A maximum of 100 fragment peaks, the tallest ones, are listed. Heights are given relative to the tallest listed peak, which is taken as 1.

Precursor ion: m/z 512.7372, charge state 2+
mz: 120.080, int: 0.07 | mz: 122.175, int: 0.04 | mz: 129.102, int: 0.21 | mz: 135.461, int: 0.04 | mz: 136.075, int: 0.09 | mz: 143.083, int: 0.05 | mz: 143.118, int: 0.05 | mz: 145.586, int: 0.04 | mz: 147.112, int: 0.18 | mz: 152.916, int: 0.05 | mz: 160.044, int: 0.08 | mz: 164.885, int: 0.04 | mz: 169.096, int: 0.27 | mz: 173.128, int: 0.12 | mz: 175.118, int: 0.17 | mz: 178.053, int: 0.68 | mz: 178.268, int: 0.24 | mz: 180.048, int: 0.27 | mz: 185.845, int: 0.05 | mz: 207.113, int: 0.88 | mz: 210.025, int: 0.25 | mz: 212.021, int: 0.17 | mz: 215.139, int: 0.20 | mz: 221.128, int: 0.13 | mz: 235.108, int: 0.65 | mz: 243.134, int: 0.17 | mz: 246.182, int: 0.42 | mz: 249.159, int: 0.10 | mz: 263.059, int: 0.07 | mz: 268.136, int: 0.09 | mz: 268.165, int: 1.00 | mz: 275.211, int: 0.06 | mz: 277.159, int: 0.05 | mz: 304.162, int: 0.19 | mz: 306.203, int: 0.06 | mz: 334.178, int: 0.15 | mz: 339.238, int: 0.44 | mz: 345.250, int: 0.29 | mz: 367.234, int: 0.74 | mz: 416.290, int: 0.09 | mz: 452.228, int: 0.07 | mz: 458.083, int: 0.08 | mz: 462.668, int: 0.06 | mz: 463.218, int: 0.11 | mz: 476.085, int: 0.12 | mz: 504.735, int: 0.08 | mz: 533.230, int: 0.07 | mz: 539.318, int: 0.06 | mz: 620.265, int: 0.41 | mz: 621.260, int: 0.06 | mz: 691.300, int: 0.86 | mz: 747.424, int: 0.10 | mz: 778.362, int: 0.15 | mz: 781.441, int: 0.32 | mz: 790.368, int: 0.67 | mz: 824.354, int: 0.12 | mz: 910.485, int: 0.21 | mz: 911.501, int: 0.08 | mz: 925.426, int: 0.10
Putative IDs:
1. SFVASNDER [0.99]
PTMs: none
Molecular formula: C42H65N13O17
Calculated monoisotopic mass: 1023.4621 Da
Explained intensity: 33%
Backbone bonds with an ion: 6 of 8
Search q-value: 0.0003
Protein: Plexin-B2 (Plxnb2, B2RXS4)
Species: Mus musculus
Precursor neutral mass: 1023.460 Da
Residues whose order the peaks leave open: S1-F2, N6-D7
Explained peaks: 175.118: y1+, 304.162: y2+, 533.230: y4+, 620.265: y5+, 691.300: y6+, 790.368: y7+, 235.108: b2+, 334.178: b3+, 207.113: a2+, 120.080: imm(F)

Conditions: The sample was prepared from Mus musculus. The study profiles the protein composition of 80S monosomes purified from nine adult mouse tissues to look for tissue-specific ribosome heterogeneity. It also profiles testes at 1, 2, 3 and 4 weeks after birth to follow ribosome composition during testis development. The sample: material: testis; time: 4 weeks postnatal; extract: 80S ribosome (monosome) proteins. Proteolysis was carried out with trypsin. Tandem mass spectra were obtained on Orbitrap Fusion Lumos by means of HCD fragmentation.